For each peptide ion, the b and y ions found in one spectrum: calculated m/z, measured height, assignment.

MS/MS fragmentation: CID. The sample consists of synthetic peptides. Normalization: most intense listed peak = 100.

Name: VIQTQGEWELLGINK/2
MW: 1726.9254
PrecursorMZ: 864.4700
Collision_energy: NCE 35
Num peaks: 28
261.1557 13 y2
341.2183 11 b3
374.2398 5 y3
431.2613 58 y4
442.2660 8 b4
544.3453 25 y5
570.3246 16 b5
627.3461 4 b6
643.8406 1 y11++
657.4294 22 y6
694.3644 1 y12++
756.3887 13 b7
758.3937 57 y13++
786.4720 22 y7
814.9358 5 y14++
942.4680 8 b8
972.5513 32 y8
1071.5105 15 b9
1101.5939 11 y9
1158.6154 100 y10
1184.5946 23 b10
1286.6740 20 y11
1297.6787 52 b11
1354.7002 10 b12
1387.7216 37 y12
1467.7842 36 b13
1515.7802 5 y13
1581.8271 5 b14

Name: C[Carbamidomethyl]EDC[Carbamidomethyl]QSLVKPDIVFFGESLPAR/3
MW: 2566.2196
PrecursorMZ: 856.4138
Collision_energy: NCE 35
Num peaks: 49
290.0805 3 b2
343.2088 30 y3
405.1075 4 b3
438.7323 3 y8++
456.2929 22 y4
512.2665 5 y9++
543.3250 32 y5
561.8007 4 y10++
565.1381 4 b4
609.2681 3 b10++
618.3428 2 y11++
666.7816 4 b11++
672.3675 27 y6
675.8563 3 y12++
693.1967 9 b5
723.3236 14 b12++
724.3826 26 y13++
729.3890 100 y7
772.8578 14 b13++
780.2287 12 b6
788.4301 99 y14++
837.9643 23 y15++
846.3920 11 b14++
876.4574 75 y8
893.3128 9 b7
894.5063 12 y16++
919.9262 11 b15++
938.0223 13 y17++
948.4370 9 b16++
992.3812 57 b8
1002.0516 10 y18++
1012.9583 22 b17++
1023.5258 72 y9
1056.4742 19 b18++
1082.0670 8 y19++
1113.0164 29 b19++
1120.4762 12 b9
1122.5942 19 y10
1139.5804 31 y20++
1161.5427 2 b20++
1197.0613 3 b21++
1204.1018 3 y21++
1235.6783 5 y11
1332.5559 4 b11
1350.7052 2 y12
1445.6399 3 b12
1447.7579 13 y13
1544.7084 7 b13
1691.7767 1 b14

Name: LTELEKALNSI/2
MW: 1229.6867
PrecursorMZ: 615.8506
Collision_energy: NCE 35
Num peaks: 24
215.1390 14 b2
219.1339 22 y2
333.1768 35 y3
344.1816 14 b3
387.7214 1 y7++
446.2609 9 y4
449.7658 2 b8++
457.2657 20 b4
506.7873 8 b9++
508.7848 8 y9++
517.2980 13 y5
550.3033 57 b10++
559.3086 14 y10++
586.3083 27 b5
645.3930 27 y6
714.4033 13 b6
774.4356 40 y7
785.4404 18 b7
887.5197 22 y8
898.5244 100 b8
1012.5673 40 b9
1016.5623 34 y9
1099.5994 9 b10
1117.6100 3 y10

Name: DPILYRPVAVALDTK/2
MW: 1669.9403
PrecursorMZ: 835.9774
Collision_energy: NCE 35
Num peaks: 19
248.1605 2 y2
363.1874 1 y3
439.2551 1 b4
547.3086 2 y5
646.3770 2 y6
673.3956 3 y12++
712.4008 2 b13++
717.4141 6 y7
729.9376 2 y13++
758.4196 1 b6
762.9247 2 b14++
778.4639 100 y14++
913.5353 2 y9
1025.5779 1 b9
1124.6462 3 b10
1195.6833 1 b11
1232.6997 1 y11
1308.7675 5 b12
1423.7944 7 b13

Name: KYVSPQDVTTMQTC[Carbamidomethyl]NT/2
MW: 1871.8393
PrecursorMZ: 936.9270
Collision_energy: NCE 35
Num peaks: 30
391.2340 15 b3
394.1391 8 y3
459.2400 2 b8++
478.2660 22 b4
495.1868 15 y4
560.2877 4 b10++
575.3188 3 b5
623.2454 27 y5
689.8372 7 b12++
703.3774 12 b6
740.3610 8 b13++
754.2858 32 y6
818.4043 66 b7
820.3763 31 b14++
855.3335 38 y7
877.3978 100 b15++
917.4727 81 b8
956.3812 31 y8
1018.5204 41 b9
1055.4496 22 y9
1119.5681 35 b10
1170.4766 8 y10
1250.6085 78 b11
1298.5352 2 y11
1378.6671 47 b12
1395.5879 35 y12
1479.7148 20 b13
1482.6199 24 y13
1581.6884 3 y14
1639.7455 5 b14

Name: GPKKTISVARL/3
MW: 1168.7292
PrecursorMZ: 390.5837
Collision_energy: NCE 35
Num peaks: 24
155.0815 5 b2
206.1394 3 b4++
229.6579 5 y4++
256.6632 6 b5++
273.1739 6 y5++
283.1765 8 b3
288.2030 4 y2
313.2052 59 b6++
329.7159 5 y6++
356.7213 14 b7++
359.2401 63 y3
380.2398 4 y7++
406.2554 4 b8++
411.2714 29 b4
441.7740 4 b9++
444.2873 8 y8++
458.3085 46 y4
508.3347 21 y9++
512.3191 19 b5
519.8246 6 b10++
545.3406 100 y5
556.8611 5 y10++
625.4032 14 b6
658.4246 4 y6

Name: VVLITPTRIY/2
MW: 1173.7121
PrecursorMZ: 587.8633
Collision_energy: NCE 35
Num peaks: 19
182.0812 2 y1
199.1441 14 b2
295.1652 3 y2
312.2282 27 b3
375.7109 3 y6++
425.3122 27 b4
440.7844 6 b8++
451.2664 2 y3
488.7949 23 y8++
497.3264 14 b9++
526.3599 34 b5
538.3292 1 y9++
552.3140 2 y4
649.3668 81 y5
750.4145 100 y6
863.4985 34 y7
880.5615 7 b8
976.5826 35 y8
993.6455 11 b9

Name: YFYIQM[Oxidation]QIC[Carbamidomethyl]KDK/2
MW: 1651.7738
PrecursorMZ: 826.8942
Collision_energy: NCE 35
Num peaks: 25
262.1397 8 y2
311.1390 51 b2
390.2347 16 y3
469.7253 11 y7++
474.2024 59 b3
533.7546 11 y8++
550.2654 62 y4
587.2864 11 b4
590.2966 19 y9++
663.3494 46 y5
671.8283 100 y10++
696.3279 16 b10++
715.3450 8 b5
745.3625 41 y11++
753.8414 30 b11++
791.4080 68 y6
862.3804 5 b6
938.4434 49 y7
990.4390 14 b7
1066.5020 57 y8
1103.5231 19 b8
1179.5861 32 y9
1263.5537 5 b9
1342.6494 16 y10
1506.6755 22 b11

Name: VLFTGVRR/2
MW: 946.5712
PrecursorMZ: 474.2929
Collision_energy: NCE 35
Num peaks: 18
175.1190 92 y1
213.1598 53 b2
244.1586 5 y4++
294.6824 22 y5++
331.2201 15 y2
360.2282 20 b3
368.2166 100 y6++
387.2371 7 b7++
424.7587 84 y7++
430.2885 20 y3
461.2758 20 b4
487.3099 31 y4
518.2973 22 b5
588.3576 46 y5
617.3657 6 b6
735.4260 51 y6
773.4669 81 b7
848.5101 3 y7

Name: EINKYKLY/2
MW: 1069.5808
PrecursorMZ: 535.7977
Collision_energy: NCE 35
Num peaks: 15
182.0812 36 y1
243.1339 8 b2
295.1652 24 y2
388.7187 4 b6++
414.7343 20 y6++
423.2602 28 y3
445.2607 100 b7++
471.2764 8 y7++
485.2718 8 b4
586.3235 16 y4
648.3351 12 b5
714.4185 4 y5
776.4301 16 b6
828.4614 24 y6
889.5142 32 b7

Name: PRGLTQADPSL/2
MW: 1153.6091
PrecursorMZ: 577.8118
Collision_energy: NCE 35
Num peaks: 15
219.1339 4 y2
254.1611 1 b2
316.1867 59 y3
420.2221 5 b8++
424.2667 4 b4
431.2137 7 y4
468.7485 4 b9++
502.2508 2 y5
512.2645 23 b10++
525.3143 4 b5
630.3093 1 y6
653.3729 5 b6
724.4100 11 b7
731.3570 2 y7
839.4370 100 b8

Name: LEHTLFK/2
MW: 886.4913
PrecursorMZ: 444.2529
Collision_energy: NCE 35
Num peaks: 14
147.1128 8 y1
243.1339 34 b2
294.1812 13 y2
297.6659 8 b5++
323.1896 86 y5++
380.1928 15 b3
387.7109 11 y6++
407.2653 7 y3
481.2405 4 b4
508.3130 25 y4
594.3246 9 b5
645.3719 100 y5
741.3930 18 b6
774.4145 14 y6